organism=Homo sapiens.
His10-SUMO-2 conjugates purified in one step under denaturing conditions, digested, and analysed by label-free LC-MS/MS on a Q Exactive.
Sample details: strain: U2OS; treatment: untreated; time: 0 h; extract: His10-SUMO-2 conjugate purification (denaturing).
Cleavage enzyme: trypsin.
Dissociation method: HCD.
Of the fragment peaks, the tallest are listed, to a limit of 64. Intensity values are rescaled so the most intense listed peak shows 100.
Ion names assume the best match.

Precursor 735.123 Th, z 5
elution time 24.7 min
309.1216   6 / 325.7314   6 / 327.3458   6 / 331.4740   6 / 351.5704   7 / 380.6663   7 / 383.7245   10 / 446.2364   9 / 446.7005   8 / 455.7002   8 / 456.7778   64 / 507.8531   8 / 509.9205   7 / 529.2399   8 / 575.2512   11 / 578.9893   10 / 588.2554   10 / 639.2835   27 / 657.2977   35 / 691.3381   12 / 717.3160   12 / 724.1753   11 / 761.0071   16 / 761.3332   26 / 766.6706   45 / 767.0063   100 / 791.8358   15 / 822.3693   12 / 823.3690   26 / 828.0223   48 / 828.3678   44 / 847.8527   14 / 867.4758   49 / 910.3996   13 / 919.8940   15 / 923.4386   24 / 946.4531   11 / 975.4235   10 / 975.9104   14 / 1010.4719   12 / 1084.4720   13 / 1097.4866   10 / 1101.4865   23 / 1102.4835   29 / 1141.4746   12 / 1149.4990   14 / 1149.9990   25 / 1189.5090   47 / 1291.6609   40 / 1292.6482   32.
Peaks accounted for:
mz,ion
446.24,y4+
923.44,y8+
1010.47,y9+ +S
1097.49,y10+ +S
791.84,y14++
919.89,y16++ +QQ
1149.50,y20++
766.67,y20+++
828.02,y22+++ +PS
529.24,b4+
657.30,b5+ +Q
1102.48,b10+
1189.51,b11+ +S
975.42,y17-NH3++
639.28,b5-H2O+
823.37,b7-H2O+
910.40,b8-H2O+
455.70,b8-H2O++
1084.47,b10-H2O+
767.01,y20+++ 13C
1150.00,y20++ 13C
Assignment: EDQRQPSSSSSPSPSFQQQTSC[Carbamidomethyl]HSSPENHNNAK via the M+1 peak (fair); EDQRQPSSSSSPSPSFQ[Deamidated]QQTSC[Carbamidomethyl]HSSPENHNNAK (speculative)
Taxon: Homo sapiens; Neutral mass: 3670.579 Da (M+1 peak)